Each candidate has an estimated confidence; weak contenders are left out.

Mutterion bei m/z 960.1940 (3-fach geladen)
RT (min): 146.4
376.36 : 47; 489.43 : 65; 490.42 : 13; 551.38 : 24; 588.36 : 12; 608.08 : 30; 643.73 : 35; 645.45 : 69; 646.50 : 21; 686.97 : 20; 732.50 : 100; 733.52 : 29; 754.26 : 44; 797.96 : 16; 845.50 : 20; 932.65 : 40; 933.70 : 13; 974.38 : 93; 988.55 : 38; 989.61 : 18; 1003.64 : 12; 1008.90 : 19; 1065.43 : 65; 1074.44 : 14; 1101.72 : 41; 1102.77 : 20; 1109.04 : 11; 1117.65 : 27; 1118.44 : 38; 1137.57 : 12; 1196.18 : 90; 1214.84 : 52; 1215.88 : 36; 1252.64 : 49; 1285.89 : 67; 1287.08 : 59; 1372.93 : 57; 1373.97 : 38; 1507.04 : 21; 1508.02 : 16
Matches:
1) (tmt)-LAEC(cam)DGILIASPEYNASISGVLK(tmt)	0.99
Modified residues: a TMT 6/10/11-plex tag on the N-terminus, carbamidomethylation on C4 and a TMT 6/10/11-plex tag on K23; Molecular formula: C122[13C]8H214N28[15N]2O40S; Theoretical neutral mass: 2877.5563 Da; Source protein: NADPH-dependent oxidoreductase (PAPYR_896, A0ABQ8UXJ1); Precursor neutral mass: 2877.560 Da; Order not fixed by the main ion series: L1-I7, P12-N15
Peaks accounted for:
- 376.36: y1
- 489.43: y2
- 490.42: y2 M+1
- 551.38: b8^2
- 588.36: y3
- 608.08: b9^2
- 645.45: y4
- 646.50: y4 M+1
- 686.97: b11^2
- 732.50: y5
- 733.52: y5 M+1
- 754.26: y12^2
- 845.50: y6
- 932.65: y7
- 933.70: y7 M+1
- 974.38: b16^2
- 988.55: b7
- 989.61: b7 M+1
- 1003.64: y8
- 1008.90: b17-H2O^2
- 1065.43: b18-H2O^2
- 1074.44: b18^2
- 1101.72: b8
- 1102.77: b8 M+1
- 1109.04: b19-H2O^2 or b19-NH3^2
- 1117.65: y9 or b19^2
- 1214.84: b9
- 1215.88: b9 M+1
- 1252.64: b22^2
- 1285.89: b10
- 1287.08: b10 M+1
- 1372.93: b11
- 1373.97: b11 M+1
- 1507.04: y12
- 1508.02: y12 M+1

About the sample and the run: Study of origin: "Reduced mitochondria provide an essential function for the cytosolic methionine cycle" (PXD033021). In terms of species, the sample is from Paratrimastix pyriformis. Peptides were produced with trypsin as the protease. Acquisition details: instrument Orbitrap Fusion, fragmentation CID. Low-resolution MS/MS; allow 0.5 m/z on fragment masses.